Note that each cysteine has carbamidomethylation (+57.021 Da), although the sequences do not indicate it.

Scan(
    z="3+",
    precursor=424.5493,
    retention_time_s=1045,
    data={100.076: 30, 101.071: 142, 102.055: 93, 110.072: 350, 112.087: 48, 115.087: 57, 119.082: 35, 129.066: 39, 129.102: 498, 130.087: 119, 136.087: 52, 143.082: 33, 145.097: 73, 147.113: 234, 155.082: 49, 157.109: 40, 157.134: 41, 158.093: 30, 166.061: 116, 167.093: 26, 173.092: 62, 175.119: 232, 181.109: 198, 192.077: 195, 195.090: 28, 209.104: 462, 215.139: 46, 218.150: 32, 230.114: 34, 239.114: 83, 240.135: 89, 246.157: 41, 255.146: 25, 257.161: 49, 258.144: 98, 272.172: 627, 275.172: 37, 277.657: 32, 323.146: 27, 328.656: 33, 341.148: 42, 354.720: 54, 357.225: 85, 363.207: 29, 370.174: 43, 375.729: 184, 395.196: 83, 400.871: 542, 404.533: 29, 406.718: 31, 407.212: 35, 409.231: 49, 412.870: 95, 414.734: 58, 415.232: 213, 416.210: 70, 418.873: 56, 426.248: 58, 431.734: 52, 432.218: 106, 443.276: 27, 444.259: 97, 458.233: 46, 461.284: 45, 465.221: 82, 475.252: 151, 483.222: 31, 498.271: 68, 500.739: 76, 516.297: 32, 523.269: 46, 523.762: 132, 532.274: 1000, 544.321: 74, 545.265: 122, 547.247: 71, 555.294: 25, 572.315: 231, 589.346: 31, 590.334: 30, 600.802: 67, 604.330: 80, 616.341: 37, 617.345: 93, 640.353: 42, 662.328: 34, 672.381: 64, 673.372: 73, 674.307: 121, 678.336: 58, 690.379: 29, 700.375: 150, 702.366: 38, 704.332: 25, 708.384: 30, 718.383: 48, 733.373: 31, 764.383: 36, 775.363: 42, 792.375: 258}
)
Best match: AHNSHARPEPR (0.99)
Modified residues: none | Chemical formula: C52H82N22O16 | Theoretical neutral mass: 1270.6279 Da | Matched intensity: 43% | Backbone bonds with an ion: 8 of 10 | Protein match: Ubiquitin carboxyl-terminal hydrolase BAP1 (BAP1, Q92560) | Location: 140-150 | Protein's organism: Homo sapiens
What each peak is: y1+ at 175.119 | y2+ at 272.172 | y4+ at 498.271 | y6++ at 363.207 | y7++ at 431.734 | y8++ at 475.252 | y9++ at 532.274 | y10++ at 600.802 | y10+++ at 400.871 | b2+ at 209.104 | b3+ at 323.146 | b9++ at 500.739 | y1-H2O+ at 157.109 | y1-NH3+ at 158.093 | y2-NH3+ at 255.146 | y6-NH3+ at 708.384 | y9-H2O++ at 523.269 | y9-NH3++ at 523.762 | a2+ at 181.109 | parent-NH3+++ at 418.873 | immonium E at 102.055 | immonium H at 110.072 | immonium R-NH3 at 112.087

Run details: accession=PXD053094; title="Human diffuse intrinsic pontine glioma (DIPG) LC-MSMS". The biological material was derived from Homo sapiens. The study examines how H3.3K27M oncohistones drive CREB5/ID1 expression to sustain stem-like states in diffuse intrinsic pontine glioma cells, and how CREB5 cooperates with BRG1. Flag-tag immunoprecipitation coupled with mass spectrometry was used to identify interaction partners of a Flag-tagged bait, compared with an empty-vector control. Conditions of this sample: material: anti-Flag immunoprecipitate from whole-cell lysate; extract: Flag affinity pull-down, SDS-PAGE gel bands. The sample was digested using trypsin. Instrument = Q Exactive HF; fragmentation = HCD.